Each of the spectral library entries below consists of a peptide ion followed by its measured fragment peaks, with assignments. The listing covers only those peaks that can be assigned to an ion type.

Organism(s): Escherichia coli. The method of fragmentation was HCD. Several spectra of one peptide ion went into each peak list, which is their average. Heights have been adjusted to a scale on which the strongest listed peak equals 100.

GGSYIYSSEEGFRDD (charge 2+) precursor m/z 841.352
1204.475 = 100 <y10>
1041.411 = 63 <y9>
136.076 = 52 <immonium Y>
954.376 = 26 <y8>
347.134 = 25 <b4-H2O>
1317.557 = 24 <y11>
365.146 = 23 <b4>
450.234 = 22 <a5>
337.152 = 22 <a4>
609.261 = 17 <y5>
738.308 = 14 <y6>
478.231 = 13 <b5>
867.344 = 11 <y7>
460.219 = 8 <b5-H2O>
202.083 = 8 <b3>
1186.457 = 7 <y10-H2O>
405.169 = 6 <y3>
How sure: confident, 99%

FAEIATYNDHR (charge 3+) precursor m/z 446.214
120.081 = 100 <immonium F>
312.178 = 28 <y2>
191.118 = 23 <a2>
136.076 = 18 <immonium Y>
215.139 = 16 <EI-CO internal>
876.397 = 15 <y7>
175.119 = 14 <y1>
219.113 = 12 <b2>
805.360 = 11 <y6>
110.072 = 10 <immonium H>
704.311 = 10 <y5>
201.087 = 10 <AE internal>
541.248 = 9 <y4>
157.134 = 8 <IA-CO internal>
102.056 = 8 <immonium E>
173.092 = 7 <AT internal>
185.129 = 6 <IA internal>
403.183 = 4 <y6²⁺>
438.702 = 4 <y7²⁺>
243.134 = 4 <EI internal>
How sure: confident, 99%

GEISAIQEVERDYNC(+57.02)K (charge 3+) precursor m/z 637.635
806.376 = 100 <y13²⁺>
187.072 = 47 <b2>
129.102 = 40 <y1-H2O>
159.077 = 37 <a2>
762.858 = 36 <y12²⁺>
727.341 = 35 <y11²⁺>
136.076 = 30 <immonium Y>
862.918 = 28 <y14²⁺>
670.800 = 21 <y10²⁺>
201.124 = 21 <IS internal>
147.113 = 17 <y1>
307.144 = 14 <y2>
662.287 = 13 <y10-NH3²⁺>
102.055 = 12 <immonium E>
797.865 = 11 <y13-NH3²⁺>
584.248 = 11 <y4>
130.086 = 11 <y1-NH3>
101.071 = 10 <immonium Q>
173.129 = 10 <IS-CO internal>
300.157 = 10 <b3>
1212.530 = 9 <y9>
How sure: confident, 99%